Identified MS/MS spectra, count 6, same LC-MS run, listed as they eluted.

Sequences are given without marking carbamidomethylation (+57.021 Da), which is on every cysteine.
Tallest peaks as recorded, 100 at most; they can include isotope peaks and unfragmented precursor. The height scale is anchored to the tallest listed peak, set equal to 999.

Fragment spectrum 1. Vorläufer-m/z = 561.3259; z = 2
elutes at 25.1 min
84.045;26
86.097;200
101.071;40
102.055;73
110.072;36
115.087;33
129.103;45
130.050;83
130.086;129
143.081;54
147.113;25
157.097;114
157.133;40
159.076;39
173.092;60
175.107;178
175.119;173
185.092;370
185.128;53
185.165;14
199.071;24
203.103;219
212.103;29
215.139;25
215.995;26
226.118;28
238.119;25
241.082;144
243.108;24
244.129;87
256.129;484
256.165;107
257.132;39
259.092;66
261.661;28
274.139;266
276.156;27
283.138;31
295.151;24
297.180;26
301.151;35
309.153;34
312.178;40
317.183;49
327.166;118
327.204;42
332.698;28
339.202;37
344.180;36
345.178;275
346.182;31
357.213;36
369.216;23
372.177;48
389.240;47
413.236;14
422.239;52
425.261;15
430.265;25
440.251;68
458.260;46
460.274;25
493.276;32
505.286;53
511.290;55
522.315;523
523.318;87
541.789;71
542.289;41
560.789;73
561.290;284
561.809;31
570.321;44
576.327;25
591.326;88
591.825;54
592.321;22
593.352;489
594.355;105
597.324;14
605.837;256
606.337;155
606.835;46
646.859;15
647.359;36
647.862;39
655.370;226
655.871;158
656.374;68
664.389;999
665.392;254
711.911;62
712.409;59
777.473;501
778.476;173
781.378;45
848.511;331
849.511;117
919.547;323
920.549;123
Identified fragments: 86.097 imm. L/I, 110.072 imm. H, 115.087 internal AA-CO, 143.081 internal AA, 157.133 internal AL-CO, 173.092 internal TA, 175.107 a2, 175.119 y1, 185.092 b2-H2O, 185.128 internal AL, 203.103 b2, 226.118 internal TAA-H2O, 244.129 internal TAA, 256.129 b3-H2O, 256.165 internal AAL, 257.132 b3-H2O isotope, 274.139 b3, 295.151 y2-NH3, 297.180 y5 2+, 312.178 y2, 317.183 a4, 327.166 b4-H2O, 327.204 internal AALA, 332.698 y6 2+, 345.178 b4, 346.182 b4 isotope, 357.213 internal TAAL, 389.240 y7 2+, 425.261 y3, 430.265 a5, 440.251 b5-H2O, 458.260 b5, 460.274 y9 2+, 505.286 y4-NH3, 511.290 b6-H2O, 522.315 y4, 523.318 y4 isotope, 576.327 y5-NH3, 593.352 y5, 594.355 y5 isotope, 647.359 y6-NH3, 664.389 y6, 665.392 y6 isotope, 777.473 y7, 778.476 y7 isotope, 848.511 y8, 849.511 y8 isotope, 919.547 y9, 920.549 y9 isotope
Candidate: TTAALAAPLHR
ID confidence: 0.99
Theoretical neutral mass: 1120.6353 Da
Error: +1.7 ppm
Share of listed intensity explained: 70%
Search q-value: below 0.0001

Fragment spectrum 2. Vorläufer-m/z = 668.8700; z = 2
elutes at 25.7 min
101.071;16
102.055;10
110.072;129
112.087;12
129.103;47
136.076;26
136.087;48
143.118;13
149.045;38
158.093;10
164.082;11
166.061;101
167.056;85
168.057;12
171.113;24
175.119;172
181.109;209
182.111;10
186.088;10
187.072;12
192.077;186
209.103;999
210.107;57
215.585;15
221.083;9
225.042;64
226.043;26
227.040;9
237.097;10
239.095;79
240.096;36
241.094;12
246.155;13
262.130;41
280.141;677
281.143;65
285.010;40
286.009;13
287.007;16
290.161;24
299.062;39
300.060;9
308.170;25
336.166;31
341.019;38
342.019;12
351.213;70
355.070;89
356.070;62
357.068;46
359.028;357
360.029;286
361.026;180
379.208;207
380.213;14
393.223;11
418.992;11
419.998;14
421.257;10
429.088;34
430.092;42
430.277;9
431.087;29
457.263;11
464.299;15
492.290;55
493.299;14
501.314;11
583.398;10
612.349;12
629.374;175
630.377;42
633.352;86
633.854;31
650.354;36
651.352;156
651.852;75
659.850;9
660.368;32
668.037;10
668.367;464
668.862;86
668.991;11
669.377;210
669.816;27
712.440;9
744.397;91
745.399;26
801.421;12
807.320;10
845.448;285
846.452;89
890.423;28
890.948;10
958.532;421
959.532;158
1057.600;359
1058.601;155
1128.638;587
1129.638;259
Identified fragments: 101.071 imm. Q, 110.072 imm. H, 112.087 imm. R-NH3, 143.118 internal AV-CO, 158.093 y1-NH3, 171.113 internal AV, 175.119 y1, 181.109 a2, 182.111 a2 isotope, 209.103 b2, 210.107 b2 isotope, 246.155 y2, 262.130 b3-H2O, 280.141 b3, 281.143 b3 isotope, 308.170 internal HAV, 351.213 a4, 379.208 b4, 380.213 b4 isotope, 421.257 internal HAVL, 430.277 y4, 464.299 a5, 492.290 b5, 501.314 y5, 612.349 y6-NH3, 629.374 y6, 630.377 y6 isotope, 633.352 y12 2+, 633.854 y12 2+ isotope, 744.397 y7, 745.399 y7 isotope, 845.448 y8, 846.452 y8 isotope, 958.532 y9, 959.532 y9 isotope, 1057.600 y10, 1058.601 y10 isotope, 1128.638 y11, 1129.638 y11 isotope
Candidate: AHAVLTDQAALAR
ID confidence: 0.99
Theoretical neutral mass: 1335.7259 Da
Error: -0.3 ppm
Share of listed intensity explained: 62%
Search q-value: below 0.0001

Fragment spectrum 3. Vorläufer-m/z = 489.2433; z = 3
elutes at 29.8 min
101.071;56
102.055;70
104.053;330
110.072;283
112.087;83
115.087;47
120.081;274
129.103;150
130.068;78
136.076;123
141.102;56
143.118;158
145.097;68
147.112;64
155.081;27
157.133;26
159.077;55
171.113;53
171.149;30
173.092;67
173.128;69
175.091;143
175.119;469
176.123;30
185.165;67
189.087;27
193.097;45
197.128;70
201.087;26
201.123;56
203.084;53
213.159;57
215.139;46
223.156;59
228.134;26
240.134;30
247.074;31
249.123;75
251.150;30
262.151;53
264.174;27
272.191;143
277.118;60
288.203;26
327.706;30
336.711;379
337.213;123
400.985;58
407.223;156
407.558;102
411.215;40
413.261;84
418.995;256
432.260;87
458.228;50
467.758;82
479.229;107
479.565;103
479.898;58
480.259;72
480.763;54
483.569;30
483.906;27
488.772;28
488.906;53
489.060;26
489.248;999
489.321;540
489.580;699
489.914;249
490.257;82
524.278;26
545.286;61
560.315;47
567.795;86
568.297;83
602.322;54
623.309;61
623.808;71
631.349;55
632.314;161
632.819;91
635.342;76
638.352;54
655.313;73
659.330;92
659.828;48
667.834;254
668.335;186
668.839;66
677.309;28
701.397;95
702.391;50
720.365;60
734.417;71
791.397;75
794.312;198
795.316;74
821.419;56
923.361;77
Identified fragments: 102.055 imm. E, 104.053 imm. M, 112.087 imm. R-NH3, 120.081 imm. F, 175.119 y1, 176.123 y1 isotope, 247.074 b2, 272.191 y4 2+, 327.706 y5-H2O 2+, 336.711 y5 2+, 337.213 y5 2+ isotope, 407.223 y9 3+, 407.558 y9 3+ isotope, 413.261 y3-NH3, 467.758 y7 2+, 483.569 p-NH3 3+, 483.906 p-NH3 3+ isotope, 489.248 p 3+, 489.580 p 3+ isotope, 489.914 p 3+ 2nd isotope, 659.330 y10-NH3 2+, 659.828 y10-NH3 2+ isotope, 667.834 y10 2+, 668.335 y10 2+ isotope, 668.839 y10 2+ 2nd isotope, 794.312 b6, 795.316 b6 isotope, 923.361 b7
Candidate: MDREFDEIVRR
ID confidence: 0.99
Theoretical neutral mass: 1464.7143 Da
Error: -4.3 ppm
Share of listed intensity explained: 50%
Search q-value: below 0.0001

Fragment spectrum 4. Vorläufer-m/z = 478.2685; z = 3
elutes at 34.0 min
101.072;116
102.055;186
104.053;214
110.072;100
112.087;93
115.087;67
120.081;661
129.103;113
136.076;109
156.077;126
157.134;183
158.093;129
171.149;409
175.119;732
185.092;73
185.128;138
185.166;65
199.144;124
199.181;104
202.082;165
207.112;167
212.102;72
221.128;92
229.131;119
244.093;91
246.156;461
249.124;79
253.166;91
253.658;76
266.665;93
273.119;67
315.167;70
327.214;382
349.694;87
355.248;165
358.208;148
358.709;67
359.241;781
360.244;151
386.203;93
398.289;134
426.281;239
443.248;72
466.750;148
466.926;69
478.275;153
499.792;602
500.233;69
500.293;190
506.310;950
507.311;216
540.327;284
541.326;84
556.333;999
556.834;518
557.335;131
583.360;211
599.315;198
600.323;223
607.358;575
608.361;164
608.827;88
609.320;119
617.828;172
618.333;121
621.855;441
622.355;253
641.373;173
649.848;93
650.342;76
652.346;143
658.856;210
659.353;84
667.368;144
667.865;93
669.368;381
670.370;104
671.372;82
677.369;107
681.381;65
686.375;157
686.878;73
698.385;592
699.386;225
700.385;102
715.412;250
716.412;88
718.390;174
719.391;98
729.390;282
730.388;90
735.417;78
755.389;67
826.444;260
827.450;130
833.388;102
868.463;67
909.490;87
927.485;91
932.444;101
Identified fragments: 101.072 imm. Q, 102.055 imm. E, 112.087 imm. R-NH3, 120.081 imm. F, 157.134 internal LA-CO, 158.093 y1-NH3, 171.149 a2, 175.119 y1, 185.128 internal LA, 199.144 b2, 221.128 internal TF-CO, 229.131 y2-NH3, 244.093 internal DQ, 246.156 y2, 249.124 internal TF, 253.658 y4 2+, 349.694 b6 2+, 355.248 b3, 359.241 y3, 360.244 y3 isotope, 506.310 y4, 507.311 y4 isotope, 583.360 b5, 607.358 y5, 608.361 y5 isotope, 608.827 y10-H2O 2+, 609.320 y10-NH3 2+, 617.828 y10 2+, 618.333 y10 2+ isotope, 658.856 y11-NH3 2+, 659.353 y11-NH3 2+ isotope, 667.368 y11 2+, 667.865 y11 2+ isotope, 698.385 b6, 699.386 b6 isotope, 700.385 b6 2nd isotope, 718.390 y6-NH3, 719.391 y6-NH3 isotope, 735.417 y6, 826.444 b7, 827.450 b7 isotope, 927.485 b8
Candidate: VVRVEDQTFLAR
ID confidence: 0.99
Theoretical neutral mass: 1431.7834 Da
Error: +0.2 ppm
Share of listed intensity explained: 50%
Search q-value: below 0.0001

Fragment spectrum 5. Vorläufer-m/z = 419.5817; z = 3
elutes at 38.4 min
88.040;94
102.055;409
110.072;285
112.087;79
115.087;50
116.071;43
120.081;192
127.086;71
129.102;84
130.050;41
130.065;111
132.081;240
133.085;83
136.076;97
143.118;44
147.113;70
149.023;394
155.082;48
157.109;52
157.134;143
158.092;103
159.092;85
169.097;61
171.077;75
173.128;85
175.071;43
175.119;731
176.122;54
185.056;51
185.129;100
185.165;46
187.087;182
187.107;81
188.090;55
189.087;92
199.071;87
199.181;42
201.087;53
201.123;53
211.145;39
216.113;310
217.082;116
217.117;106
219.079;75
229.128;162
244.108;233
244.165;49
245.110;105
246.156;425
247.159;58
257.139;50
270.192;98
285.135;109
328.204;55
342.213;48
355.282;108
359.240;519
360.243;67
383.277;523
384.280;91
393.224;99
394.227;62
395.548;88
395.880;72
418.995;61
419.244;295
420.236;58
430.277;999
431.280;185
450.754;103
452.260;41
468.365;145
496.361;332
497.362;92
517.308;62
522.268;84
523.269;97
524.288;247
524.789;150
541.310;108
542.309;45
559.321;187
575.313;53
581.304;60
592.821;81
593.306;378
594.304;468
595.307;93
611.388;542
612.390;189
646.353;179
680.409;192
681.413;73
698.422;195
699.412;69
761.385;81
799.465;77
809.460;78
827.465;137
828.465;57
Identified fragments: 88.040 imm. D, 102.055 imm. E, 112.087 imm. R-NH3, 127.086 b2-NH3 2+, 157.109 y1-H2O, 157.134 internal AL-CO, 158.092 y1-NH3, 175.119 y1, 176.122 y1 isotope, 185.129 internal AL, 189.087 internal SE-CO, 199.071 internal SE-H2O, 201.087 internal EA, 217.082 internal SE, 229.128 y2-NH3, 246.156 y2, 247.159 y2 isotope, 270.192 b2, 342.213 y3-NH3, 355.282 a3, 359.240 y3, 360.243 y3 isotope, 383.277 b3, 384.280 b3 isotope, 430.277 y4, 431.280 y4 isotope, 468.365 a4, 496.361 b4, 497.362 b4 isotope, 541.310 y5-H2O, 542.309 y5-H2O isotope, 559.321 y5, 611.388 b5, 612.390 b5 isotope, 646.353 y6, 680.409 b6-H2O, 681.413 b6-H2O isotope, 698.422 b6, 761.385 y7, 799.465 a7, 809.460 b7-H2O, 827.465 b7, 828.465 b7 isotope
Candidate: RLLLDSEALAR
ID confidence: 0.99
Theoretical neutral mass: 1255.7248 Da
Error: -1.2 ppm
Share of listed intensity explained: 56%
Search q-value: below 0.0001

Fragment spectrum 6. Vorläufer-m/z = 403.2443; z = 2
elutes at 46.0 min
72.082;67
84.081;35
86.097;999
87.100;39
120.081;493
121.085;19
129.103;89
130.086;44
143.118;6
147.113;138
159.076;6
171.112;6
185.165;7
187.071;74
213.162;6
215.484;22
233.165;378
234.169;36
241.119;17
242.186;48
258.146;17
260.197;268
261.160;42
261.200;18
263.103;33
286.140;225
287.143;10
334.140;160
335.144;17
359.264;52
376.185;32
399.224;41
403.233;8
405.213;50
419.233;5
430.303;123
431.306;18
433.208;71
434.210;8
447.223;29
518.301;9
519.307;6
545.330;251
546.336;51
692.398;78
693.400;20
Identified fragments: 72.082 imm. V, 84.081 imm. K-NH3, 86.097 imm. L/I, 87.100 imm. L/I isotope, 120.081 imm. F, 121.085 imm. F isotope, 129.103 y1-H2O, 130.086 y1-NH3, 143.118 internal AV-CO, 147.113 y1, 159.076 internal DA-CO, 171.112 internal AV, 187.071 internal DA, 233.165 a2, 234.169 a2 isotope, 242.186 y2-H2O, 260.197 y2, 261.160 b2, 261.200 y2 isotope, 263.103 internal FD, 286.140 internal DAV, 287.143 internal DAV isotope, 334.140 internal FDA, 335.144 internal FDA isotope, 359.264 y3, 376.185 b3, 399.224 internal DAVL, 430.303 y4, 431.306 y4 isotope, 433.208 internal FDAV, 434.210 internal FDAV isotope, 447.223 b4, 545.330 y5, 546.336 y5 isotope, 692.398 y6, 693.400 y6 isotope
Candidate: LFDAVLK
ID confidence: 0.99
Theoretical neutral mass: 804.4745 Da
Error: -0.6 ppm
Share of listed intensity explained: 96%
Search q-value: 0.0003

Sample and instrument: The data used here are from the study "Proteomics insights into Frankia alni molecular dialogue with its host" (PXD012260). In terms of species, the sample is from Frankia alni ACN14a. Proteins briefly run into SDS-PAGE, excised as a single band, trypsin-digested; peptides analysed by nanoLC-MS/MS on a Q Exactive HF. The sample: strain: ACN14a. Proteins were digested with trypsin.